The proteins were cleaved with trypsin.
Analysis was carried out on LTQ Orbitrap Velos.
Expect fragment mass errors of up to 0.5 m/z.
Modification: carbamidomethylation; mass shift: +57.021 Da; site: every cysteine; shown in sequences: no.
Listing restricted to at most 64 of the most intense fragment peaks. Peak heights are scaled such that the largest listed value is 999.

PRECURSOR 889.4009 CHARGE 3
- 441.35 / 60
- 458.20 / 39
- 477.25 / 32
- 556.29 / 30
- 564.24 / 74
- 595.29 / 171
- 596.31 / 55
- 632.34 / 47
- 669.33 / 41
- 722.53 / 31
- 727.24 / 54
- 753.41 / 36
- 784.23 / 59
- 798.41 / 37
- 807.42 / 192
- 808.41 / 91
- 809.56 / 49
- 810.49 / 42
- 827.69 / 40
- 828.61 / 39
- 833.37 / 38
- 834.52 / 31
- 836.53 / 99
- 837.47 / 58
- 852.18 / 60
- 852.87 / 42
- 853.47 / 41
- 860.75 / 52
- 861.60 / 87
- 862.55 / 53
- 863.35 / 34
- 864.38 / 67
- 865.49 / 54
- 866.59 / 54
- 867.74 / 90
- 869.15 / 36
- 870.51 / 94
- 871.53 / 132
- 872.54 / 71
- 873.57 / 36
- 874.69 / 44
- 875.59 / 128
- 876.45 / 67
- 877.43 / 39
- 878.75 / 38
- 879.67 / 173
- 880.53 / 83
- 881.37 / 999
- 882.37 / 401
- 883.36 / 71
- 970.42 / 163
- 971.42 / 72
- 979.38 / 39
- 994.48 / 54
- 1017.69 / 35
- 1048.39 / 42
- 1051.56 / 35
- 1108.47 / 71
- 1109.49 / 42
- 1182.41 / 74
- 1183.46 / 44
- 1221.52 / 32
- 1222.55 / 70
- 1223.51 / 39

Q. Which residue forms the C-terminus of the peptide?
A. That is arginine (R).

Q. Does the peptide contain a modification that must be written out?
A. Affirmative: oxidation on M1 and oxidation on M12.

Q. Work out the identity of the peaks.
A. 477.25 -> y4; 564.24 -> y5 +S; 727.24 -> y6 +Y; 784.23 -> y7 +G; 881.37 -> y8 +P; 994.48 -> y9 +I; 1108.47 -> y10 +N; 1222.55 -> y12 +GG; 836.53 -> b15^2+; 970.42 -> b18^2+ +IPG; 882.37 -> y8 13C; 1109.49 -> y10 13C; 1223.51 -> y12 13C

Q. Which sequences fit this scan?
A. M[+15.9949]KDELSNSQTFM[+15.9949]GGNIPGYSSTNR (confidence 90%)

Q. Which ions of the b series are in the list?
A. b15 and b18.